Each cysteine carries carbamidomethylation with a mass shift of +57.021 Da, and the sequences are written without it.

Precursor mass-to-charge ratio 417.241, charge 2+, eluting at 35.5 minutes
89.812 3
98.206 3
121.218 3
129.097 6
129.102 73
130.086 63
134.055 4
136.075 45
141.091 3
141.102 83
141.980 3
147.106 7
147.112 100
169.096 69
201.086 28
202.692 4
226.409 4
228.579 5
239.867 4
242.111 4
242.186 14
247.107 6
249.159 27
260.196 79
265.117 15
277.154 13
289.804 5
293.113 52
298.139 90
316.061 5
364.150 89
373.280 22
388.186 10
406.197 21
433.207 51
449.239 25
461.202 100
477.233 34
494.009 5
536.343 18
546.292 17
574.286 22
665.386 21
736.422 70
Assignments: 147.112 y1+ | 260.196 y2+ | 373.280 y3+ | 536.343 y4+ | 665.386 y5+ | 736.422 y6+ | 169.096 b2+ | 298.139 b3+ | 461.202 b4+ | 574.286 b5+ | 129.102 y1-H2O+ | 130.086 y1-NH3+ | 242.186 y2-H2O+ | 141.102 a2+ | 433.207 a4+ | 546.292 a5+ | 201.086 internal AE | 249.159 internal YI-CO | 265.117 internal EY-CO | 277.154 internal YI | 293.113 internal EY | 364.150 internal AEY | 388.186 internal EYI-H2O | 406.197 internal EYI | 477.233 internal AEYI | 136.075 immonium Y
Match: PAEYILK
Chance of being right: 0.99
PTMs: none | Molecular formula: C40H64N8O11 | Calculated mass: 832.4695 Da | Explained intensity: 93% | Bond coverage: 6 of 6 | Neutral mass: 832.467 Da | Stretches of unproven order: none

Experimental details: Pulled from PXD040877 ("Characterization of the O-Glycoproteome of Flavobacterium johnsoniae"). The biological source of the sample is Flavobacterium johnsoniae UW101. Sample conditions: strain: UW101; extract: SDS-PAGE gel bands, trypsin digest. Peptides were generated by digestion with trypsin. The experiment used Orbitrap Fusion Lumos as its mass spectrometer.